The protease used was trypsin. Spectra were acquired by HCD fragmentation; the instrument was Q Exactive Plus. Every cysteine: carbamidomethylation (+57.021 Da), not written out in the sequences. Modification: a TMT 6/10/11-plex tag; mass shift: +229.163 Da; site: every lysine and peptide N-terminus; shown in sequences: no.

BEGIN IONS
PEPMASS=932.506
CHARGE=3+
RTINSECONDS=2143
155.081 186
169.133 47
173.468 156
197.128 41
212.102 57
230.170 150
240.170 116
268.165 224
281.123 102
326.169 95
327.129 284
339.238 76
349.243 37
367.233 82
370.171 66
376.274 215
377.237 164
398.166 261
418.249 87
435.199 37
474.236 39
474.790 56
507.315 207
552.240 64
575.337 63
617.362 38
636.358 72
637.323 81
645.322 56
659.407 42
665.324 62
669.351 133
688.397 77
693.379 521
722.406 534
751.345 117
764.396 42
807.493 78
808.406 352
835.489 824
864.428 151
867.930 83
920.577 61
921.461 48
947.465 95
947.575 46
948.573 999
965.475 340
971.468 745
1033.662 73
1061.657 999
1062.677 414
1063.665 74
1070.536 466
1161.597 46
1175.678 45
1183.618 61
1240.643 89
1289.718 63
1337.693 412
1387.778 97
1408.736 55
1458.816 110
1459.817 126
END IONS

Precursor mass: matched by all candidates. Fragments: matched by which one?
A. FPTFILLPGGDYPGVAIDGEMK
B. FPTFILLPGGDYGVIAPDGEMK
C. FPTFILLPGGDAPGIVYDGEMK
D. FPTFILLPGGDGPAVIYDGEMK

C fits best.

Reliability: 0.99
Ions assigned:
- internal PG, 155.081
- internal PGG, 212.102
- intact tag, 230.170
- internal LPG, 268.165
- internal PGGD, 327.129
- a1, 349.243
- internal PGIV, 367.233
- y1, 376.274
- b1, 377.237
- internal PGGDA, 398.166
- y2, 507.315
- b3, 575.337
- y3, 636.358
- internal PGIVYD, 645.322
- y10(2+), 669.351
- y4, 693.379
- b4, 722.406
- a5, 807.493
- y5, 808.406
- b5, 835.489
- y15(2+), 867.930
- a6, 920.577
- b6, 948.573
- y6, 971.468
- a7, 1033.662
- b7, 1061.657
- y7, 1070.536
- y8, 1183.618
- y9, 1240.643
- y10, 1337.693
- b11, 1387.778
- y11, 1408.736
- b12, 1458.816
- b12+i, 1459.817